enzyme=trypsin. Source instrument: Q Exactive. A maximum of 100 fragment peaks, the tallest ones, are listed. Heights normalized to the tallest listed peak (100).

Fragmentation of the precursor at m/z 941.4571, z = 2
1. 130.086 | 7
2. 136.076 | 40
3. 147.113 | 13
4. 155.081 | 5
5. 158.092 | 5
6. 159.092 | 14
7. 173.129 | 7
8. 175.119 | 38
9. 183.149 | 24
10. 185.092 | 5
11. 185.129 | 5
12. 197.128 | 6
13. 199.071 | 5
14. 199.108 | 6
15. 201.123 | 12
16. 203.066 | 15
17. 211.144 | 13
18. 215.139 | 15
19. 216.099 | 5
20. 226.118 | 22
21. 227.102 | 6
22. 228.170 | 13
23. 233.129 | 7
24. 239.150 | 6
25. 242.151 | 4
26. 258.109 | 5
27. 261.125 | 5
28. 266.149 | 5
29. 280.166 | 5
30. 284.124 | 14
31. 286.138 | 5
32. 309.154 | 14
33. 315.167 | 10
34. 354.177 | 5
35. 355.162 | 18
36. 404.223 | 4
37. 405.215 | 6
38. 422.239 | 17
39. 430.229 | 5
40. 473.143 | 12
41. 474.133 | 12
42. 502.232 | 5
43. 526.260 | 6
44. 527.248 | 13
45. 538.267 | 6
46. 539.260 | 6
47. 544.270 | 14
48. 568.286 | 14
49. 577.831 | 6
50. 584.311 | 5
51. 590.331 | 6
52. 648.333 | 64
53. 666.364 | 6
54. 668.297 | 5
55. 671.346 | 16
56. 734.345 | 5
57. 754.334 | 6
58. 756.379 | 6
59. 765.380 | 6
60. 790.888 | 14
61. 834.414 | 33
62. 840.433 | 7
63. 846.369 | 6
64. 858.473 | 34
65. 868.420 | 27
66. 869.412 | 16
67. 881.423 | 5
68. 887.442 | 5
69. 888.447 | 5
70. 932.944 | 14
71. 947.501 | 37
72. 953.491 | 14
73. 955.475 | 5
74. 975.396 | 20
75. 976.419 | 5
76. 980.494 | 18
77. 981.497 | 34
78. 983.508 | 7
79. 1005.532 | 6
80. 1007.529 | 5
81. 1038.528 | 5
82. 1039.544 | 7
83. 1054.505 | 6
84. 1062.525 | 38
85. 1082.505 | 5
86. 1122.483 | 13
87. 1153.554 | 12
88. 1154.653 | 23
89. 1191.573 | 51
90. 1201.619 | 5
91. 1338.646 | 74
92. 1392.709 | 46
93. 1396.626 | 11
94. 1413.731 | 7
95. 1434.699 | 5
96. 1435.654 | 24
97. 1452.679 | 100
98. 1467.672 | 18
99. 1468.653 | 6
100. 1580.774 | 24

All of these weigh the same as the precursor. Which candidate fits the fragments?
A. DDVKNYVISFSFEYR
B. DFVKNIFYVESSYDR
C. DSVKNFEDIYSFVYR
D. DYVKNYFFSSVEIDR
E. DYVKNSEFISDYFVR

C. Count of matched b and y ions: 3 for A, 1 for B, 15 for C, 2 for D and 2 for E.

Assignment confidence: confident
Interpreted peaks: {"Imm-Y": 136.076, "y1-17": 158.092, "y1": 175.119, "b2": 203.066, "internal VK": 228.170, "b3-18": 284.124, "b4": 430.229, "b5-18": 526.260, "b5-17": 527.248, "b5": 544.270, "y4": 584.311, "y5": 671.346, "y12^2": 790.888, "y6": 834.414, "y13^2": 840.433, "p-17^2": 932.944, "y7": 947.501, "y8": 1062.525, "y9": 1191.573, "y10": 1338.646, "y11-17": 1435.654, "y11": 1452.679, "y12": 1580.774}